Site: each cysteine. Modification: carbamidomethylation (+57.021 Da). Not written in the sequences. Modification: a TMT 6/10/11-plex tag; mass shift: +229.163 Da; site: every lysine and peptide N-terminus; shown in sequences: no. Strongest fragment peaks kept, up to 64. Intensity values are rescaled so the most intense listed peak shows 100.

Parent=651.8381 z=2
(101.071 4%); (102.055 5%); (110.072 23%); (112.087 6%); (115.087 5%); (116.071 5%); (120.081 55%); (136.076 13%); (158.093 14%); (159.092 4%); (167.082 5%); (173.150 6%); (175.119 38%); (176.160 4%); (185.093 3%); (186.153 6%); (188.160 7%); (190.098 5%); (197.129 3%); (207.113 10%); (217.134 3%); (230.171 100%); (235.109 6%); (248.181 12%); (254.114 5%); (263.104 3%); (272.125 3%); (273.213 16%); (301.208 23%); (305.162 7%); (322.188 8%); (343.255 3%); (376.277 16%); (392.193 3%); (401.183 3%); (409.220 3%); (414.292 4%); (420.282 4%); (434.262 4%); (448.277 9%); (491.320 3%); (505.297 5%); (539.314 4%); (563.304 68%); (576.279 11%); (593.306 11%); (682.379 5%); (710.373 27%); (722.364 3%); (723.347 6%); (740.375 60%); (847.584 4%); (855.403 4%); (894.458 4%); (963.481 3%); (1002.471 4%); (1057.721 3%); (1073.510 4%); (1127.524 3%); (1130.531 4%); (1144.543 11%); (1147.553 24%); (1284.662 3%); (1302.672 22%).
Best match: AFDFPSSFR
Confidence: 0.99
Mods: only the fixed ones
Monoisotopic mass: 1301.6607 Da
Mass error: +0.7 ppm
Matched intensity: 73%
Cleavages seen: 7 of 8
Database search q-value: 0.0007
Source protein: Zinc finger protein 627 (ZNF627, Q7L945)
Position in protein: 343-351
Protein's organism: Homo sapiens
Observed mass: 1301.662 Da
Order not fixed by the main ion series: P5-S6
Peak annotations:
230.17: tag ion
563.30: b_3
740.38: y_6
120.08: Imm-F
175.12: y_1
710.37: b_4
301.21: b_1
1302.67: precursor
273.21: a_1
158.09: y_1-17
576.28: y_5-17
593.31: y_5
207.11: internal SF-28
448.28: b_2
322.19: y_2
305.16: y_2-17
235.11: internal SF
723.35: y_6-17
112.09: Imm-R-17
254.11: internal PSS-18
167.08: internal PS-18
682.38: a_4
855.40: y_7
1002.47: y_8
420.28: a_2
894.46: b_6
409.22: y_3
722.36: y_6-18
392.19: y_3-17
963.48: b_7-18
185.09: internal PS
272.13: internal PSS
263.10: internal FD

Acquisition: Source species: Homo sapiens. Sample conditions: strain: iPSC line with NKX2-1 GFP and SFTPC tdTomato reporters; material: iPSC-derived alveolar epithelial type 2 cells; genotype: doxycycline-inducible KRAS G12D in AAVS1; extract: whole proteome; tmt mix: doxycycline vs vehicle. Cleavage enzyme: trypsin. These spectra were measured on Q Exactive HF-X. Multiply charged fragments may be listed at their singly charged m/z, since the data were charge-deconvoluted.